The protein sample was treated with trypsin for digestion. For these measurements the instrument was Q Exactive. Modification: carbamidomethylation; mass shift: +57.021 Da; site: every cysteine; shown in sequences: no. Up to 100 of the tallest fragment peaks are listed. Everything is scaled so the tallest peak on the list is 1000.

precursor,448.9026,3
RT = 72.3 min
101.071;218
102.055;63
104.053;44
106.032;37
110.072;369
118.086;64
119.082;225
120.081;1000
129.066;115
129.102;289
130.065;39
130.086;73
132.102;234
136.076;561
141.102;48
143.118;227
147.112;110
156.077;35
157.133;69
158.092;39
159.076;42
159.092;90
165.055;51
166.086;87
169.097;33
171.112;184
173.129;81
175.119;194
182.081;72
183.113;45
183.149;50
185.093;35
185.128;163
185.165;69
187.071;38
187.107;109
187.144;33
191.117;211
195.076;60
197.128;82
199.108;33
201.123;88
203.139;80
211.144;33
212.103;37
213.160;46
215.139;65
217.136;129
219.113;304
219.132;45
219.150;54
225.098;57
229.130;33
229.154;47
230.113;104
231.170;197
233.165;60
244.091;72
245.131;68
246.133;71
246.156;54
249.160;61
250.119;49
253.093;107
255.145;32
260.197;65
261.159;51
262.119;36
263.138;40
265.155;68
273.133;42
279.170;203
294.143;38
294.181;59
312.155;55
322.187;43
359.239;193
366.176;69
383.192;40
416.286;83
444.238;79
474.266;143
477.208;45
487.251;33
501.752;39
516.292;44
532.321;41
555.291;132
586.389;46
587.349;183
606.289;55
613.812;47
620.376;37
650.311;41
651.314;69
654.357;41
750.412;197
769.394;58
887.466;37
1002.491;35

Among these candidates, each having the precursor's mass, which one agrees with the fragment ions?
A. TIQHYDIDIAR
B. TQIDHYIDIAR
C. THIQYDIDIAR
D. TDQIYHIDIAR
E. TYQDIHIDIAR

B, that is, TQIDHYIDIAR.

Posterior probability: 0.99
Assigned peaks:
ion	m/z
Q immonium	101.07
H immonium	110.07
Y immonium	136.08
y1-17	158.09
y1	175.12
b2-18	212.10
y2-17	229.13
b2	230.11
y2	246.16
y5^2+	294.18
y3	359.24
internal IDH	366.18
y7^2+	444.24
y4	474.27
y8^2+	501.75
y5	587.35
y10-17^2+	613.81
y6	750.41
y7	887.47
y8	1002.49